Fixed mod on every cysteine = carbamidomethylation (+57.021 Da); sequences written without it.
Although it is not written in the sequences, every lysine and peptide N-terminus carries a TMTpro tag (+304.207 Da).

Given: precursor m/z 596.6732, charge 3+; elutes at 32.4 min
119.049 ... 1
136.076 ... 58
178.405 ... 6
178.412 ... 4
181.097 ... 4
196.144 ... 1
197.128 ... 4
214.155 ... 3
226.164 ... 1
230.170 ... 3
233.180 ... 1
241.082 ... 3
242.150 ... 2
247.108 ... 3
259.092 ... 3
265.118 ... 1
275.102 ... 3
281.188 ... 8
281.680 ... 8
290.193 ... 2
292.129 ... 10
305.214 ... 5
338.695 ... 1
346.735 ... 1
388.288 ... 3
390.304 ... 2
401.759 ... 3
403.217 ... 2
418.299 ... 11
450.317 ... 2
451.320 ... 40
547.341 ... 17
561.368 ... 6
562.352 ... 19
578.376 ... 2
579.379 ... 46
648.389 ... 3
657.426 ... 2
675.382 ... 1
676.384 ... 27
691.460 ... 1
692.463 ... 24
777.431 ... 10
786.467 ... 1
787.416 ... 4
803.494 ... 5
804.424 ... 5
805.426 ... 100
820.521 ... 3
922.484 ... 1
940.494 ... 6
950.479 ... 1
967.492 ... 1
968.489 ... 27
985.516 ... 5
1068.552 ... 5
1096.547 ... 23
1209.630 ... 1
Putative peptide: LEEEYQIQK
P(correct): 99%
Modified residues: only the fixed ones
Molecular formula: C68[13C]14H132N14[15N]4O25
Monoisotopic mass: 1786.9962 Da
Error: +0.9 ppm
Matched intensity: 87%
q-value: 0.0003
Taxon: Homo sapiens
Neutral mass: 1786.998 Da
Order not shown by the fragments: none
Annotated peaks:
119.049 ... 1 unknown
136.076 ... 58 imm Y
178.405 ... 6 unknown
178.412 ... 4 unknown
181.097 ... 4 unknown
196.144 ... 1 unknown
197.128 ... 4 unknown
214.155 ... 3 QI-CO internal
226.164 ... 1 y1++
230.170 ... 3 unknown
233.180 ... 1 unknown
241.082 ... 3 EE-H2O internal
242.150 ... 2 QI internal
247.108 ... 3 unknown
259.092 ... 3 EE internal
265.118 ... 1 unknown
275.102 ... 3 unknown
281.188 ... 8 unknown
281.680 ... 8 y2-NH3++
290.193 ... 2 y2++
292.129 ... 10 YQ internal
305.214 ... 5 intact tag
338.695 ... 1 unknown
346.735 ... 1 y3++
388.288 ... 3 unknown
390.304 ... 2 a1
401.759 ... 3 unknown
403.217 ... 2 unknown
418.299 ... 11 b1
450.317 ... 2 unknown
451.320 ... 40 y1
547.341 ... 17 b2
561.368 ... 6 y2-H2O
562.352 ... 19 y2-NH3
578.376 ... 2 unknown
579.379 ... 46 y2
648.389 ... 3 a3
657.426 ... 2 unknown
675.382 ... 1 unknown
676.384 ... 27 b3
691.460 ... 1 unknown
692.463 ... 24 y3
777.431 ... 10 a4
786.467 ... 1 unknown
787.416 ... 4 b4-H2O
803.494 ... 5 y4-NH3
804.424 ... 5 unknown
805.426 ... 100 b4
820.521 ... 3 y4
922.484 ... 1 unknown
940.494 ... 6 a5
950.479 ... 1 b5-H2O
967.492 ... 1 unknown
968.489 ... 27 b5
985.516 ... 5 unknown
1068.552 ... 5 a6
1096.547 ... 23 b6
1209.630 ... 1 b7

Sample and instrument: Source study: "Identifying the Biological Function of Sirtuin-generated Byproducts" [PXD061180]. Organism(s): Homo sapiens. Digestion enzyme: trypsin. Instrument and fragmentation method: Orbitrap Fusion Lumos, HCD.